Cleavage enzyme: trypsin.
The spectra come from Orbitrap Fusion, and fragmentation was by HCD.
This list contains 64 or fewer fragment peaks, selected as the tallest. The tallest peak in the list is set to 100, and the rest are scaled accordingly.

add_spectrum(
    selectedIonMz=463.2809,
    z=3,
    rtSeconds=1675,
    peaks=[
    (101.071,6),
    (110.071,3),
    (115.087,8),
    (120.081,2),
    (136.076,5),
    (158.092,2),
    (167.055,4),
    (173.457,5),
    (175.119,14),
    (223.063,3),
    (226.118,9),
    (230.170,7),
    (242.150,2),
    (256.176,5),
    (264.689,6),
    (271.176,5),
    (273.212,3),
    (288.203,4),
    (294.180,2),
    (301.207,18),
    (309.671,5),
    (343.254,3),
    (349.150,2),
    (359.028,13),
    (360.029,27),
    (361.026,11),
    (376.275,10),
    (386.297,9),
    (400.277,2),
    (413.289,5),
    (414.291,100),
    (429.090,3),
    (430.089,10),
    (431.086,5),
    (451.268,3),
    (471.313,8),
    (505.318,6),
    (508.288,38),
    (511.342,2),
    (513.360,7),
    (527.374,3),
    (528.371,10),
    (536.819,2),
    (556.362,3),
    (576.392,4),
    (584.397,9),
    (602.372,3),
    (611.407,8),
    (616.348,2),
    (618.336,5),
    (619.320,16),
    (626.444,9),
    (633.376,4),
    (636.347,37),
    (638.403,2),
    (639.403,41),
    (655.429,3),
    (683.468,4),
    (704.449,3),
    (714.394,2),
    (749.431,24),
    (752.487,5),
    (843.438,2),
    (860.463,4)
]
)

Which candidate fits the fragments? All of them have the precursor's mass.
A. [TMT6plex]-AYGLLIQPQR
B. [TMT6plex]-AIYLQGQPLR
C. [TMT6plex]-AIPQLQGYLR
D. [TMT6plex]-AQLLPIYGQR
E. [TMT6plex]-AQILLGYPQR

C fits best.

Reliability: confident
Fragment assignments: 175.12 is y1, 288.20 is y2, 451.27 is y3, 508.29 is y4, 636.35 is y5, 749.43 is y6, 301.21 is b1, 414.29 is b2, 511.34 is b3, 639.40 is b4, 752.49 is b5, 158.09 is y1-NH3, 271.18 is y2-NH3, 619.32 is y5-NH3, 860.46 is y7-NH3, 273.21 is a1, 386.30 is a2, 611.41 is a4, 226.12 is internal PQ, 242.15 is internal QL, 349.15 is internal QGY, 101.07 is immonium Q, 136.08 is immonium Y, 230.17 is whole tag